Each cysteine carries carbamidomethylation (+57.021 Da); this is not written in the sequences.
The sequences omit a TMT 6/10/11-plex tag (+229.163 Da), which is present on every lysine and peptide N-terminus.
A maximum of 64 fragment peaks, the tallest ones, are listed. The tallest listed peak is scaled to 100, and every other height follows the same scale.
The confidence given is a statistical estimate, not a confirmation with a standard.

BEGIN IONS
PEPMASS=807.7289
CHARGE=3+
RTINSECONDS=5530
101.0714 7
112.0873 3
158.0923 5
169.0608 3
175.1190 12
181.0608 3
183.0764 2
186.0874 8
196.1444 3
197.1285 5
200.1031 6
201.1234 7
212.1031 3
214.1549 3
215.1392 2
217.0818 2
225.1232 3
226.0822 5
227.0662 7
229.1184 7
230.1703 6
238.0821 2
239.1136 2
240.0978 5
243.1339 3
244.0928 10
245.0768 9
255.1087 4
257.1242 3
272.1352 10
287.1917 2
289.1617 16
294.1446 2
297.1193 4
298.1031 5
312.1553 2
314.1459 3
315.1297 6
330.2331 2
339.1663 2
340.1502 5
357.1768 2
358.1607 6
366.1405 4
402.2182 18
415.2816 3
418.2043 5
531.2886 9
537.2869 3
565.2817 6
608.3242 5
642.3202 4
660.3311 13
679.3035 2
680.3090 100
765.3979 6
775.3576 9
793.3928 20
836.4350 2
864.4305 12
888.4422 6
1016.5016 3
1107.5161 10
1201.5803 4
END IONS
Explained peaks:
m/z 175.1190: y1 +R
m/z 289.1617: y2 +N
m/z 418.2043: y3 +E
m/z 531.2886: y4 +L
m/z 660.3311: y5 +E
m/z 775.3576: y6 +D
m/z 888.4422: y7 +I
m/z 1016.5016: y8 +Q
m/z 1201.5803: y10 +GQ
m/z 287.1917: b1 +G
m/z 402.2182: b2 +D
m/z 565.2817: b3 +Y
m/z 680.3090: b4 +D
m/z 793.3928: b5 +I
m/z 864.4305: b6 +A
m/z 1107.5161: b8 +QD
m/z 158.0923: y1-17
m/z 272.1352: y2-17
m/z 642.3202: y5-18
m/z 537.2869: a3
m/z 765.3979: a5
m/z 836.4350: a6
m/z 186.0874: internal-GQ
m/z 200.1031: internal-AQ
m/z 201.1234: internal-DI-28
m/z 215.1392: internal-EL-28
m/z 217.0818: internal-DE-28
m/z 225.1232: internal-EL-18
m/z 227.0662: internal-DE-18
m/z 229.1184: internal-DI
m/z 243.1339: internal-EL
m/z 244.0928: internal-QD
m/z 245.0768: internal-DE
m/z 257.1242: internal-QQ
m/z 314.1459: internal-GQQ
m/z 315.1297: internal-AQD
m/z 340.1502: internal-IDE-18
m/z 357.1768: internal-QDL
m/z 358.1607: internal-IDE
m/z 101.0714: immonium Q
m/z 112.0873: immonium R-17
m/z 230.1703: whole tag
Best candidate: GDYDIAQDLGQQIDELENR (prob. 0.99)
Monoisotopic mass: 2420.1659 Da; Intensity explained: 84%; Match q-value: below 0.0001; Observed mass: 2420.165 Da; Residues whose order the peaks leave open: Q7-D8, G10-Q11

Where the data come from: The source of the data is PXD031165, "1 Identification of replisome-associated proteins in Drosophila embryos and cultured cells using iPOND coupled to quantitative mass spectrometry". Material from Drosophila melanogaster was analysed. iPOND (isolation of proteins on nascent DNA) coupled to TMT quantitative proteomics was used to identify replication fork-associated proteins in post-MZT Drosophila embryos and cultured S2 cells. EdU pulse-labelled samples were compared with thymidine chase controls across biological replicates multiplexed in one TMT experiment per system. The sample: material: whole embryos; time: 3-5 h after egg laying (post-MZT); extract: iPOND streptavidin pull-down of EdU-labelled nascent chromatin; multiplexed conditions: EdU pulse and thymidine chase replicates. The protease here was trypsin. Dissociation method: HCD.